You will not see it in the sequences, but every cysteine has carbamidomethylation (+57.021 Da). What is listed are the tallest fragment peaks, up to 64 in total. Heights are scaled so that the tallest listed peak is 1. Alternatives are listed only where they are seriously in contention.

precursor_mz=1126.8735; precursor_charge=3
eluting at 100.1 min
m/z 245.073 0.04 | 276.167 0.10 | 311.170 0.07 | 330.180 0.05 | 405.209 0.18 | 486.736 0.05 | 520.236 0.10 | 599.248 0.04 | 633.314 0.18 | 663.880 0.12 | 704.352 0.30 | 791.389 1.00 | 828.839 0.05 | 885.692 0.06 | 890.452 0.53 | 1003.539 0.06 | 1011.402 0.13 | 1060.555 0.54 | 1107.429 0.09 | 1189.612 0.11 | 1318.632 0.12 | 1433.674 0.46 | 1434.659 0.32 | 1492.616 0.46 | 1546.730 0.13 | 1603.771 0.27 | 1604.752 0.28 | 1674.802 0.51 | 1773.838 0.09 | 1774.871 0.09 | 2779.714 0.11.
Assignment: FTVM[Oxidation]DTNGENPVNGIVAGIDEEGLVSALDETR
Conf.: almost certain
PTMs: oxidation on M4 | Elemental formula: C142H228N38O55S | Theoretical neutral mass: 3377.5933 Da | Mass error: +1.6 ppm | Intensity explained: 82% | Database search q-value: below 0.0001 | Precursor neutral mass: 3377.599 Da | Residues the ladder does not order: F1-E9, N10-G14, I15-V16, T31-R32
Labelled peaks: 276.167: y2 | 405.209: y3 | 520.236: y4 | 633.314: y5 | 704.352: y6 | 791.389: y7 | 890.452: y8 | 1003.539: y9 | 1060.555: y10 | 1189.612: y11 | 1318.632: y12 | 1433.674: y13 | 1546.730: y14 | 1603.771: y15 | 1674.802: y16 | 1011.402: b9 | 1492.616: b14 | 330.180: b3-18 | 1107.429: b10-18 | 245.073: DE internal | 311.170: NPV internal

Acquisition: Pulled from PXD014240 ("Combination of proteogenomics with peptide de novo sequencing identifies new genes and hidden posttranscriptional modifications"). The sample material stems from Sordaria macrospora. Recorded for this sample: strain: R19027 (wild type); genotype: wild type; genome: PRJNA391581; material: mycelium; time: 7 days; medium: BMM liquid medium; method: trypsin digestion, pH 8. Proteins were digested with trypsin.